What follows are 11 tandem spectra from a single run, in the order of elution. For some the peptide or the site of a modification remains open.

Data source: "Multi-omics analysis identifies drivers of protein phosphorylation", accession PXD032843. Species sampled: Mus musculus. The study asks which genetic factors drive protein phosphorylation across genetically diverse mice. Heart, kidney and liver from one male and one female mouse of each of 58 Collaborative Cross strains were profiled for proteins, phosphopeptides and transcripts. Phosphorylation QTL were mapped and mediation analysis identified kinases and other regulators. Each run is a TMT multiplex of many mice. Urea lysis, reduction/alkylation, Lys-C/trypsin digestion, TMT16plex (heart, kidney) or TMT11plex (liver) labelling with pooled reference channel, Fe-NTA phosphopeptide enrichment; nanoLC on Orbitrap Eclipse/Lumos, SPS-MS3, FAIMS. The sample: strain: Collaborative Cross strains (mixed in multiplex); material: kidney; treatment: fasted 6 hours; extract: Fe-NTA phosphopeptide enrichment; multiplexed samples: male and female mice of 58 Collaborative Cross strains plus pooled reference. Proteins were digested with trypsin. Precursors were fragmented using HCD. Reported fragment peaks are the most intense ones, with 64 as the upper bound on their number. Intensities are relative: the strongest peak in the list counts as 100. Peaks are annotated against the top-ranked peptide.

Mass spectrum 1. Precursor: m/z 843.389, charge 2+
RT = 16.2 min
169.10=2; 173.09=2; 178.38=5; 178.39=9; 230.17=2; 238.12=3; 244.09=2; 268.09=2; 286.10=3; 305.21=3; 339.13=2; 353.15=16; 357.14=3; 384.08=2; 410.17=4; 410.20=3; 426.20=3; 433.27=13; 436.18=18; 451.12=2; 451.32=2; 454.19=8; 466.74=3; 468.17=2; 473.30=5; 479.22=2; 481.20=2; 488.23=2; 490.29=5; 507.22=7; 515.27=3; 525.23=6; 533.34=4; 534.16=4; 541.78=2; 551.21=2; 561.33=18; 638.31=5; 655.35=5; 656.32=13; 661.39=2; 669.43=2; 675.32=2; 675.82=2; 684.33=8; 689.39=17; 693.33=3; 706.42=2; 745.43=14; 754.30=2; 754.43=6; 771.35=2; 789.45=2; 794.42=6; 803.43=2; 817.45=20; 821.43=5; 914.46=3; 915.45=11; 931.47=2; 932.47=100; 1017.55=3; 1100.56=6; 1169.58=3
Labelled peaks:
int PA: 169.10
int TA: 173.09
int QD: 244.09
cleaved tag: 305.21
int S[+79.9663]DT: 384.08
b1: 433.27
int DPAS[+79.9663]: 451.12
y5-H3PO4: 488.23
b2: 490.29
a3: 533.34
b3: 561.33
y7-H3PO4: 656.32
a4: 661.39
b4: 689.39
y7: 754.30
y8-H3PO4: 771.35
a5: 789.45
b5: 817.45
b6-H2O: 914.46
b6-NH3: 915.45
b6: 932.47
b8: 1100.56
b9-H3PO4: 1169.58
Best match: [+304.2071]-QGAQQDPAS[+79.9663]DTAL
Posterior probability: 70%
Lower-ranked matches: [+304.2071]-QGAQQDPASDT[+79.9663]AL - 25%

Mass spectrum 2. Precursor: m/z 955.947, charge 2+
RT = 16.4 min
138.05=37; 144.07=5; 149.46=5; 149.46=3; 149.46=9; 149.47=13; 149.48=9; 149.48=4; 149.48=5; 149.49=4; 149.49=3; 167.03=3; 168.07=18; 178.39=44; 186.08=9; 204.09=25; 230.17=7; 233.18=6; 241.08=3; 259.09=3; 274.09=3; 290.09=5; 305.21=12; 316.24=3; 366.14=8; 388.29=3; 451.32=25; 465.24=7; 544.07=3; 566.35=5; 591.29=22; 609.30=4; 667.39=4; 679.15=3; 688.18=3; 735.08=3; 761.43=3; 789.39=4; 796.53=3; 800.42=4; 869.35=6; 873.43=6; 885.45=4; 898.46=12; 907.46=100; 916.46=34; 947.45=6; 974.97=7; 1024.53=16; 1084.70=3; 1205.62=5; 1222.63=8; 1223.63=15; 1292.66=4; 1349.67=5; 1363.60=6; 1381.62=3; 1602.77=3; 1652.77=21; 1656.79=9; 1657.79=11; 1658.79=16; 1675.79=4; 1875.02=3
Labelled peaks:
cleaved tag: 305.21
y1: 451.32
b1: 465.24
y2: 566.35
b3-H3PO4: 591.29
y3: 667.39
b5-H3PO4: 789.39
b5-H2O: 869.35
y6: 1024.53
y8: 1222.63
Best match: [+304.2071]-C[+57.0215]GS[+79.9663]PTPMETDK[+304.2071]
Posterior probability: 98%

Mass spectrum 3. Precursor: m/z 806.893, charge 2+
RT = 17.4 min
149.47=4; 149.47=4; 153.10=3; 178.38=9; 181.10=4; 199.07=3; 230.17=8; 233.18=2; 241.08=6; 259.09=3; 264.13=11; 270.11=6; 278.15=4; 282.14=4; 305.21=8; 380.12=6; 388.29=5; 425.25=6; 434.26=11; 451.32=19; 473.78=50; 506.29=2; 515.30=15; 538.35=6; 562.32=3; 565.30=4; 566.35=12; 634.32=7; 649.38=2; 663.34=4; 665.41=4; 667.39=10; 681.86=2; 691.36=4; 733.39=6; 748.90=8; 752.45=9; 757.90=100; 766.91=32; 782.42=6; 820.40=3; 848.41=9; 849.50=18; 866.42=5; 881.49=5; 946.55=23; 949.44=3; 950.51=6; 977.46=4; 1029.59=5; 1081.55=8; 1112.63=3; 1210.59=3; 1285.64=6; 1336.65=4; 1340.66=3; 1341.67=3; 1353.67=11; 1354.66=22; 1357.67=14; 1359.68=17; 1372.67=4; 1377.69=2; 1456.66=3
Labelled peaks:
b2-H2O: 199.07
int PPS-H2O: 264.13
b3-H2O: 270.11
int PPS: 282.14
cleaved tag: 305.21
int PTT[+79.9663]: 380.12
y1: 451.32
y6²⁺: 473.78
y7-H3PO4²⁺: 515.30
y2: 566.35
y9²⁺: 663.34
y3: 665.41
y4: 752.45
precursor-H3PO4²⁺: 757.90
y5: 849.50
y6: 946.55
y7-H3PO4: 1029.59
y8-H2O: 1210.59
Best match: [+42.0106]-SSAPTT[+79.9663]PPSVDK[+304.2071]
Posterior probability: 95%

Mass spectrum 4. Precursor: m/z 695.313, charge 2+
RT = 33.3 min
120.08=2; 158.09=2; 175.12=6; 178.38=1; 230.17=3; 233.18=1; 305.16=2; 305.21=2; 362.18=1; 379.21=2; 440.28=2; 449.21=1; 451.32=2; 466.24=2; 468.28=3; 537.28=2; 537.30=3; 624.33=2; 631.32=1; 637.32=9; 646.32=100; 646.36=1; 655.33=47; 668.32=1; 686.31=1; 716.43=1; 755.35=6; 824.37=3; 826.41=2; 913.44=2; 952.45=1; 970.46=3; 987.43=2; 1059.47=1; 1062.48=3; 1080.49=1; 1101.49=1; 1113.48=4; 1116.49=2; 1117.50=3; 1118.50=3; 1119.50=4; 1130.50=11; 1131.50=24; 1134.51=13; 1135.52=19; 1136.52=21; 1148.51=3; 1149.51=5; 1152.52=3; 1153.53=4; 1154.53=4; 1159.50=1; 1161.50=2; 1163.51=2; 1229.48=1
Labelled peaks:
imm(F): 120.08
y1-NH3: 158.09
y1: 175.12
y2-NH3: 305.16
cleaved tag: 305.21
y3-NH3: 362.18
y3: 379.21
a1: 440.28
y4-NH3: 449.21
y4: 466.24
b1: 468.28
y5: 537.28
b2-H3PO4: 537.30
b3-H3PO4: 624.33
precursor-H3PO4²⁺: 646.32
y6: 668.32
precursor-H2O²⁺: 686.31
y7: 755.35
y8-H3PO4: 824.37
b5-H3PO4: 826.41
b6-H3PO4: 913.44
b7-H3PO4: 970.46
Best match: [+304.2071]-YS[+79.9663]SMASGFR
Posterior probability: 90%
Lower-ranked matches: [+304.2071]-YSS[+79.9663]MASGFR - 10%
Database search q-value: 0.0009

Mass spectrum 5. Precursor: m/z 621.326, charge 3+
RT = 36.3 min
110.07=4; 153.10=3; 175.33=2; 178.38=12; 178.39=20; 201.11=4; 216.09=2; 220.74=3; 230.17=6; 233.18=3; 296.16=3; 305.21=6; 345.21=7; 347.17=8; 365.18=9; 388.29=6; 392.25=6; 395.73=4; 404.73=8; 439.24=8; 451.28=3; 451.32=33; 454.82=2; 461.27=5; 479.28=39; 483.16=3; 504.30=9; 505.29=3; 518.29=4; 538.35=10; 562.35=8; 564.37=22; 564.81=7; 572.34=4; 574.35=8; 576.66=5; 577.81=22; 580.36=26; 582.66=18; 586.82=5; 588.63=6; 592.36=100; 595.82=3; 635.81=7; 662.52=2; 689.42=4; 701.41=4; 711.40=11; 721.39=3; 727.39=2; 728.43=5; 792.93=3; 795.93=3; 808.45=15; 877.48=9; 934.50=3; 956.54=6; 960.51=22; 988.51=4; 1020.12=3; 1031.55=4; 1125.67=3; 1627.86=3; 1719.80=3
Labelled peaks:
int PPT: 296.16
cleaved tag: 305.21
b1: 392.25
y4-H2O²⁺: 395.73
y4²⁺: 404.73
y5-H3PO4²⁺: 439.24
a2: 451.28
y1: 451.32
b2-H2O: 461.27
b2: 479.28
y2-H2O: 562.35
a3: 564.37
b3-H2O: 574.35
y2: 580.36
y8-H3PO4²⁺: 586.82
b3: 592.36
y8²⁺: 635.81
b4: 689.42
y3: 711.40
y4: 808.45
y5-H3PO4: 877.48
b7-H3PO4: 956.54
Best match: [+304.2071]-SSLPPTS[+79.9663]PMEK[+304.2071]
Posterior probability: 98%

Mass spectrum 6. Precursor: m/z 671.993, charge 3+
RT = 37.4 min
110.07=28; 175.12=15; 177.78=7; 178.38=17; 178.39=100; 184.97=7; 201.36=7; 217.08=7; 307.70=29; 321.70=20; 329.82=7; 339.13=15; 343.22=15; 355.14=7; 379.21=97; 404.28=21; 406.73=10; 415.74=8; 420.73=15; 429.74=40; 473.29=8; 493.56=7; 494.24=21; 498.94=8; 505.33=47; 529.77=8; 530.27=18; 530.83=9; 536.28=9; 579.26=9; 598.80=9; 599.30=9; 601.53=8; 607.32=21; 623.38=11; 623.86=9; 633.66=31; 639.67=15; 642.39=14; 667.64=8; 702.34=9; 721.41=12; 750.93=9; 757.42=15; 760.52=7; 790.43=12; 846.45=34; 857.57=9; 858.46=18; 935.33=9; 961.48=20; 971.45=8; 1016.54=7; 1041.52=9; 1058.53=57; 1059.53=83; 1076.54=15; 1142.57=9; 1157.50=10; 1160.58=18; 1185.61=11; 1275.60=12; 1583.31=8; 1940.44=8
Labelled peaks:
imm(H): 110.07
y1: 175.12
int DT: 217.08
b3²⁺: 321.70
b4²⁺: 379.21
b1: 404.28
b5-H2O²⁺: 420.73
b5²⁺: 429.74
y4: 494.24
b2: 505.33
y10-H3PO4²⁺: 529.77
b9-H3PO4²⁺: 598.80
b9-H3PO4²⁺+i: 599.30
y5: 607.32
b3: 642.39
b4: 757.42
y8-H3PO4: 846.45
b5: 858.46
y9-H3PO4: 961.48
y10-H3PO4: 1058.53
Best match: [+304.2071]-VTHDTPDGS[+79.9663]ILMSTR
Posterior probability: 99%
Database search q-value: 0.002

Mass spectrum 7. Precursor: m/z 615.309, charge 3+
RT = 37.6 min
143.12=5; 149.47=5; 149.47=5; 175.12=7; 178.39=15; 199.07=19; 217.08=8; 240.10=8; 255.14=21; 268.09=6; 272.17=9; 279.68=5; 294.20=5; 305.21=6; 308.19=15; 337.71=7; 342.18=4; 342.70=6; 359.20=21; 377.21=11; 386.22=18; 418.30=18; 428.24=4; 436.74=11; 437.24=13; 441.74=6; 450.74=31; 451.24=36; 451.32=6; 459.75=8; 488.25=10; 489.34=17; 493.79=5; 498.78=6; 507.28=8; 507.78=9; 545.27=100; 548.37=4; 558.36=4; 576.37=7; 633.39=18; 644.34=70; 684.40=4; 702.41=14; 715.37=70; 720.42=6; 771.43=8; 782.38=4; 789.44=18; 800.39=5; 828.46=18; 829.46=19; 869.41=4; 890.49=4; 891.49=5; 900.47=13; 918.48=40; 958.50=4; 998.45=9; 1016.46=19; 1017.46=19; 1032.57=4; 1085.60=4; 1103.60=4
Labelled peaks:
y1: 175.12
int SE-H2O: 199.07
int SE: 217.08
y2-NH3: 255.14
y2: 272.17
cleaved tag: 305.21
y3-NH3: 342.18
y3: 359.20
b1: 418.30
y4: 488.25
b2: 489.34
y5: 545.27
b3-H3PO4: 558.36
y6: 644.34
b5-H3PO4: 702.41
y7: 715.37
b5-H2O: 782.38
b6-H3PO4: 789.44
b5: 800.39
y8: 828.46
b6-H2O: 869.41
b7-H3PO4: 918.48
b7-H2O: 998.45
b7: 1016.46
b7+i: 1017.46
Best match: [+304.2071]-LAS[+79.9663]GSSELAVGESPR
Posterior probability: 50%
Lower-ranked matches: [+304.2071]-LASGS[+79.9663]SELAVGESPR - 35%; [+304.2071]-LASGSS[+79.9663]ELAVGESPR - 15%

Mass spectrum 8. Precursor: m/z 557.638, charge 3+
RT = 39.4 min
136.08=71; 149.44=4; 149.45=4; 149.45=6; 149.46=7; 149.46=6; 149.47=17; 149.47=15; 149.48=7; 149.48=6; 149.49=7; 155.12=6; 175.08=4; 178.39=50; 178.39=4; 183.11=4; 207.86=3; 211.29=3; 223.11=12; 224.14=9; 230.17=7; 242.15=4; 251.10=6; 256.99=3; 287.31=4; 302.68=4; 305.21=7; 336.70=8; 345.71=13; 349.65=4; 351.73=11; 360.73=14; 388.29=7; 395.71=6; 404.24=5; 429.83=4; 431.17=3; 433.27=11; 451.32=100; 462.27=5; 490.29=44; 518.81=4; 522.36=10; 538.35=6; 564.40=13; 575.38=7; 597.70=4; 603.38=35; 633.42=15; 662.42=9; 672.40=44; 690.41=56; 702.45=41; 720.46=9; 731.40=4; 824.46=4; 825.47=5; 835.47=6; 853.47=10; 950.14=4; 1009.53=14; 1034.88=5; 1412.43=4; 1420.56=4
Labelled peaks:
imm(Y): 136.08
int SY-CO: 223.11
int SY: 251.10
cleaved tag: 305.21
y4-H3PO4²⁺: 360.73
b1: 433.27
y1: 451.32
b2: 490.29
y2: 564.40
a3: 575.38
b3: 603.38
y3-H3PO4: 633.42
a4: 662.42
b4-H2O: 672.40
b4: 690.41
y4-H3PO4: 720.46
y3: 731.40
a5: 825.47
b5-H2O: 835.47
b5: 853.47
b7-H3PO4: 1009.53
Best match: [+304.2071]-QGLSYSS[+79.9663]LK[+304.2071]
Posterior probability: 98%
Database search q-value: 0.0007

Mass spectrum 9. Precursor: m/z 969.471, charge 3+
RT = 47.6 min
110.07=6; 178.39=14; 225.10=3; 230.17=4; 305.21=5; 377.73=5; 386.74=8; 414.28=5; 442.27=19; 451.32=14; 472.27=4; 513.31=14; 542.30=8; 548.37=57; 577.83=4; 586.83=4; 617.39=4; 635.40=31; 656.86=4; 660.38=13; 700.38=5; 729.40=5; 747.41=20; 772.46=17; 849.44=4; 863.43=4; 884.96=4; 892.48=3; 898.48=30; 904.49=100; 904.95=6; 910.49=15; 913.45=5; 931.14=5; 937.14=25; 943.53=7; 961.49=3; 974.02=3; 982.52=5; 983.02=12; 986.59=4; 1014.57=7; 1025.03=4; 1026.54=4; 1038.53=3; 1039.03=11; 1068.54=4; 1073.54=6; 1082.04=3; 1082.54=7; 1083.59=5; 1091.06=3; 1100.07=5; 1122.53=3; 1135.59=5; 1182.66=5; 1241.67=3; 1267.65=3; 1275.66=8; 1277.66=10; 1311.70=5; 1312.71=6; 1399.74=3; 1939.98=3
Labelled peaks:
imm(H): 110.07
int HS: 225.10
cleaved tag: 305.21
y4-H2O²⁺: 377.73
y4²⁺: 386.74
a1: 414.28
b1: 442.27
y1: 451.32
b6²⁺: 472.27
b2: 513.31
b8-H3PO4²⁺: 542.30
y2: 548.37
y8²⁺: 586.83
y3-H2O: 617.39
y3: 635.40
y10-H3PO4²⁺: 656.86
b3: 660.38
y11-H3PO4²⁺: 700.38
b4-H2O: 729.40
b4: 747.41
y4: 772.46
b6: 943.53
y6: 986.59
b7: 1014.57
b8-H3PO4: 1083.59
b9-H3PO4: 1182.66
y9-H3PO4: 1241.67
b10-H3PO4: 1311.70
y10-H3PO4: 1312.71
y11-H3PO4: 1399.74
Best match: [+304.2071]-HAFSPVAS[+79.9663]VESAS[+79.9663]GETLHSPK[+304.2071]
Posterior probability: 95%
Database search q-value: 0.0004

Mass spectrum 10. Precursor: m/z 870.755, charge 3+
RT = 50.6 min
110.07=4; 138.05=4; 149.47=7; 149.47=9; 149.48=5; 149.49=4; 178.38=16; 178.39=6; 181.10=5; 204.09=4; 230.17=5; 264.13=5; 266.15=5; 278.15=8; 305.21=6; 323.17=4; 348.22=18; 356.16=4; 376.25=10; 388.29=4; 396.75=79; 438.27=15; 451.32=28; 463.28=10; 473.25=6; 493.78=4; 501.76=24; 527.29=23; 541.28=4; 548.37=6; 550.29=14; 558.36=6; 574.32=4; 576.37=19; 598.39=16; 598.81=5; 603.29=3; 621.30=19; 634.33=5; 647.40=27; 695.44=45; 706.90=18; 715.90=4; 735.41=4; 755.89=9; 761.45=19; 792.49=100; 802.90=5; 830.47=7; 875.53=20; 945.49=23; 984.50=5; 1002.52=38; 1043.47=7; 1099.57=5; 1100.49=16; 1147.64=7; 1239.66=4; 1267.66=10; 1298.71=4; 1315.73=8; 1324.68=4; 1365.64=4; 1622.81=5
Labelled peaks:
int PPA: 266.15
cleaved tag: 305.21
int GPPA: 323.17
y3²⁺: 348.22
b1: 376.25
y4²⁺: 396.75
y5-H3PO4²⁺: 438.27
y1: 451.32
b2: 463.28
a3: 548.37
b3-H2O: 558.36
y8-H3PO4²⁺: 574.32
b3: 576.37
y2: 598.39
b4: 647.40
y3: 695.44
y11-H3PO4²⁺: 706.90
y12-H3PO4²⁺: 735.41
y11²⁺: 755.89
b5: 761.45
y4: 792.49
b6-H3PO4: 830.47
y5-H3PO4: 875.53
b7-H3PO4: 945.49
b8-H3PO4: 1002.52
b7: 1043.47
b9-H3PO4: 1099.57
b8: 1100.49
y8-H3PO4: 1147.64
b11-H3PO4: 1267.66
y10-H3PO4: 1315.73
b12-H3PO4: 1324.68
b11: 1365.64
Best match: [+304.2071]-ASIANS[+79.9663]DGPPAGSQT[+79.9663]PPFK[+304.2071]
Posterior probability: 90%
Lower-ranked matches: [+304.2071]-ASIANS[+79.9663]DGPPAGS[+79.9663]QTPPFK[+304.2071] - 5%
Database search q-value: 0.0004

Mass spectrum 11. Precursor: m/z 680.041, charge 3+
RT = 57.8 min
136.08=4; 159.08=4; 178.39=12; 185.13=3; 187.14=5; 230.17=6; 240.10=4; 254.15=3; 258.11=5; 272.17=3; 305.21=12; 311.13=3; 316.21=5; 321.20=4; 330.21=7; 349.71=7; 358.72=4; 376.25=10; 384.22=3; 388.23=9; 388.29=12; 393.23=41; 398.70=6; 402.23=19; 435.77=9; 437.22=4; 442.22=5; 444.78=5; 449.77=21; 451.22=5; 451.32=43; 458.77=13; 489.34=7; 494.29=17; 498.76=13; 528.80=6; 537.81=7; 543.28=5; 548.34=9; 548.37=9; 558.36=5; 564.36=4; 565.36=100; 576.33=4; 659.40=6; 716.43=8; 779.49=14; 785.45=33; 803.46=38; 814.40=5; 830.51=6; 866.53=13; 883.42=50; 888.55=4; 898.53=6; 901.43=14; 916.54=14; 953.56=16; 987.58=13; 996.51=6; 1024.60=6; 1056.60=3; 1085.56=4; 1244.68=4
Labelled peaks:
int TG: 159.08
int LA: 185.13
cleaved tag: 305.21
b1: 376.25
y1: 451.32
b2: 489.34
y2-NH3: 548.34
b3-H3PO4: 558.36
y2: 565.36
b4-H3PO4: 659.40
b5-H3PO4: 716.43
y4: 779.49
b6-H3PO4: 803.46
b5: 814.40
y5: 866.53
b6-H2O: 883.42
b6: 901.43
b7-H3PO4: 916.54
y6: 953.56
b8-H3PO4: 987.58
b7-H2O: 996.51
y7: 1024.60
b8: 1085.56
Best match: [+304.2071]-AIS[+79.9663]TGSLASSTINK[+304.2071]
Posterior probability: 90%
Lower-ranked matches: [+304.2071]-AIST[+79.9663]GSLASSTINK[+304.2071] - 5%